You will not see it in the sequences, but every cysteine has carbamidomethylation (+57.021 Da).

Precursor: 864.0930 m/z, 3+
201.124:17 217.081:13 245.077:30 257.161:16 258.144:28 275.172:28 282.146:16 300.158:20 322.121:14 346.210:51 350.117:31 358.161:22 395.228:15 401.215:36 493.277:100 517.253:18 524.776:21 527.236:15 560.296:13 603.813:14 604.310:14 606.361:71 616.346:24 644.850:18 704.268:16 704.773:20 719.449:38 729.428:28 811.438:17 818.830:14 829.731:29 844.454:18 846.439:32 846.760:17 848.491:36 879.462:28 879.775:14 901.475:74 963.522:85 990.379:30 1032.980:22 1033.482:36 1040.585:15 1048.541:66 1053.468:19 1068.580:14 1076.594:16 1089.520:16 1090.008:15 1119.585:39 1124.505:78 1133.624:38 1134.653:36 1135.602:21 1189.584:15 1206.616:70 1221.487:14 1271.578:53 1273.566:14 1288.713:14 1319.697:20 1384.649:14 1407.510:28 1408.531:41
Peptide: [Acetyl]-VASILHDDCAFLSAFGDLSKPER, probability 50%
Peak annotations: 401.22 is y(3) +PER, 616.35 is y(5) +SK, 729.43 is y(6) +L, 844.45 is y(7) +D, 901.48 is y(8) +G, 1048.54 is y(9) +F, 524.78 is y(9) 2+, 1119.59 is y(10) +A, 560.30 is y(10) 2+, 1206.62 is y(11) +S, 603.81 is y(11) 2+, 1319.70 is y(12) +L, 1032.98 is y(18) 2+, 1089.52 is y(19) 2+ +L, 1189.58 is y(21) 2+ +SI, 300.16 is b(3) +[Acetyl]-VAS, 1053.47 is b(9), 527.24 is b(9) 2+, 1124.51 is b(10) +A, 1271.58 is b(11) +F, 1384.65 is b(12) +L, 282.15 is b(3)-H2O, 395.23 is b(4)-H2O, 604.31 is y(11) 2+ 13C, 1033.48 is y(18) 2+ 13C

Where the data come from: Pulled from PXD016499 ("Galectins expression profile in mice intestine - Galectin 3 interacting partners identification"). Taxon: Mus musculus. The study asks whether glycolipid- and galectin-driven (GL-Lect) endocytosis operates in mouse intestinal enterocytes. Galectins in jejunum enterocyte lysates were enriched with lactose beads and identified by MS. His-tagged galectin-3 bound to jejunum (versus PBS alone) was pulled down with Ni-NTA to identify its binding partners. Experimental condition: strain: C57BL/6; material: jejunum enterocytes. Cleavage enzyme: trypsin. Fragmentation mode: HCD.